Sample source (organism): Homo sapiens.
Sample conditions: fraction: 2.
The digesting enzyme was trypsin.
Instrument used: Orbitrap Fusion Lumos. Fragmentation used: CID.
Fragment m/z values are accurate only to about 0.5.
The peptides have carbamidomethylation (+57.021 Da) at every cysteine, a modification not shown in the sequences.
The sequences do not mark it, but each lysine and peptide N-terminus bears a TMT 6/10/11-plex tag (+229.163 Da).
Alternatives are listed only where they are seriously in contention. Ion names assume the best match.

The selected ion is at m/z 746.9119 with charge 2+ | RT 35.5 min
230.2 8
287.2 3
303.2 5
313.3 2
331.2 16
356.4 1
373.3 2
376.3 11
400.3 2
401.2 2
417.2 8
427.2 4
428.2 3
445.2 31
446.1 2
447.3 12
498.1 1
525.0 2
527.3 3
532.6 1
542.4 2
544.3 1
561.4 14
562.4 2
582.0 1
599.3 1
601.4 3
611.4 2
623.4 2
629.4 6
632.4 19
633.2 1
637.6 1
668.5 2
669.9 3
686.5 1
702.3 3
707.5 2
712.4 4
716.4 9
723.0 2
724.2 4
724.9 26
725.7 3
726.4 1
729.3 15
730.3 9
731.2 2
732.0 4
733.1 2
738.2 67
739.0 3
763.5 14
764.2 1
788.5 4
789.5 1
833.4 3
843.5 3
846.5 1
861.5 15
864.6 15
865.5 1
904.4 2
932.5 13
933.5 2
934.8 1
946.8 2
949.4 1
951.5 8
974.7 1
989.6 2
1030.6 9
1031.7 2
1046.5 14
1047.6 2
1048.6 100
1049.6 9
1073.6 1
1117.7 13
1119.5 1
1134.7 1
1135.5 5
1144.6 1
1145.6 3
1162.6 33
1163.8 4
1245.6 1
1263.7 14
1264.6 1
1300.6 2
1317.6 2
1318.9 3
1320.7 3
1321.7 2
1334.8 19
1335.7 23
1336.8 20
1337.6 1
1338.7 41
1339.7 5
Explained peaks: 376.3 is y_1, 447.3 is y_2, 561.4 is y_3, 632.4 is y_4, 763.5 is y_5, 864.6 is y_6, 951.5 is y_7, 1048.6 is y_8, 1162.6 is y_9, 331.2 is b_1, 445.2 is b_2, 629.4 is b_4, 861.5 is b_6, 932.5 is b_7, 1046.5 is b_8, 1117.7 is b_9, 1030.6 is y_8-H2O, 1145.6 is y_9-NH3, 427.2 is b_2-H2O, 712.4 is b_5-H2O, 843.5 is b_6-H2O, 303.2 is a_1, 417.2 is a_2, 601.4 is a_4, 833.4 is a_6, 904.4 is a_7, 738.2 is prec-H2O++, 446.1 is b_2 isotope, 562.4 is y_3 isotope, 865.5 is y_6 isotope, 1031.7 is y_8-H2O isotope, 1047.6 is b_8 isotope, 1049.6 is y_8 isotope, 1163.8 is y_9 isotope
ID: TNPSTMANAK (confidence 0.99)
Modifications: only the fixed ones; Molecular formula: C57[13C]8H111N15[15N]2O20S; Error: -1.9 ppm; Cleavages seen: 9 of 9; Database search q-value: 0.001; Neutral mass: 1491.809 Da; Stretches of unproven order: none